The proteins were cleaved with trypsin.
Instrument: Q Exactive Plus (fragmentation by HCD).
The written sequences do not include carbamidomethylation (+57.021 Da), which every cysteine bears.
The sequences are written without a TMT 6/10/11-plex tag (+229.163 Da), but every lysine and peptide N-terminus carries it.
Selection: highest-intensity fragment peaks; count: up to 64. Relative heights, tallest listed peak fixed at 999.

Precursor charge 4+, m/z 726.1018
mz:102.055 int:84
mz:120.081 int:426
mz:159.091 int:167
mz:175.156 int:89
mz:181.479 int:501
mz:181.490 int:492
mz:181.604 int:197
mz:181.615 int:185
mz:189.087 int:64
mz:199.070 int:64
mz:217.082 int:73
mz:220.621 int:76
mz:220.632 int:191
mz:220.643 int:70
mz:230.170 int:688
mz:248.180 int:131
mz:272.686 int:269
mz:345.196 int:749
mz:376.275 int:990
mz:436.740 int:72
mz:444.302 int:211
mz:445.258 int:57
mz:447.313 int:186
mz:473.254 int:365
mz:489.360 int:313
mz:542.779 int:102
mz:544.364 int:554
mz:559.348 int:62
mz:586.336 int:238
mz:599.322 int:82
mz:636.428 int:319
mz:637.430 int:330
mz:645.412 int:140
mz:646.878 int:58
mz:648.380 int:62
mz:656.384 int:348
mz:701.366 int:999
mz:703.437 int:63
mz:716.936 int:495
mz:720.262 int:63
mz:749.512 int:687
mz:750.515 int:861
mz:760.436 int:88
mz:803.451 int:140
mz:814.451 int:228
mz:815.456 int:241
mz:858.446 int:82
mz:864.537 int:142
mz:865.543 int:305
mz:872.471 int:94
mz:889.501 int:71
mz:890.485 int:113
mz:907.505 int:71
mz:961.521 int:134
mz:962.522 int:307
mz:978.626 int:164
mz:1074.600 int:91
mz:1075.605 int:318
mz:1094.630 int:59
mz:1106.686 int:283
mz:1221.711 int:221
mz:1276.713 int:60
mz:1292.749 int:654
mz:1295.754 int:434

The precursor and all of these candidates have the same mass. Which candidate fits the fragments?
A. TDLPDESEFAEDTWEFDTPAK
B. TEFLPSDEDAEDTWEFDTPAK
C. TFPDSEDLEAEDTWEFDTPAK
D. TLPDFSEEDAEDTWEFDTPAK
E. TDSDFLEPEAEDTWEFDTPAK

Final answer: D, TLPDFSEEDAEDTWEFDTPAK. Looking at matched b and y ions, we get 8 for A, 7 for B, 7 for C, 11 for D and 7 for E.

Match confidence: 99%
Identified fragments: imm. E at 102.055 | imm. F at 120.081 | imm. W at 159.091 | cleaved tag at 230.170 | y(3)++ at 272.686 | y(1)+ at 376.275 | b(2)+ at 444.302 | y(6)-H2O++ at 445.258 | y(2)+ at 447.313 | y(3)+ at 544.364 | y(4)+ at 645.412 | b(4)+ at 656.384 | y(5)+ at 760.436 | b(5)+ at 803.451 | b(6)-H2O+ at 872.471 | y(6)-H2O+ at 889.501 | b(6)+ at 890.485 | y(6)+ at 907.505
Further peaks fit a co-eluting peptide: DQLDIFLK, charge 2, m/z 725.44; its peaks: b(2)+ at 473.254 | y(2)+ at 489.360 | b(3)+ at 586.336 | y(3)+ at 636.428 | b(4)+ at 701.366 | y(4)+ at 749.512 | b(5)+ at 814.451 | y(5)+ at 864.537 | b(6)+ at 961.521 | b(7)+ at 1074.600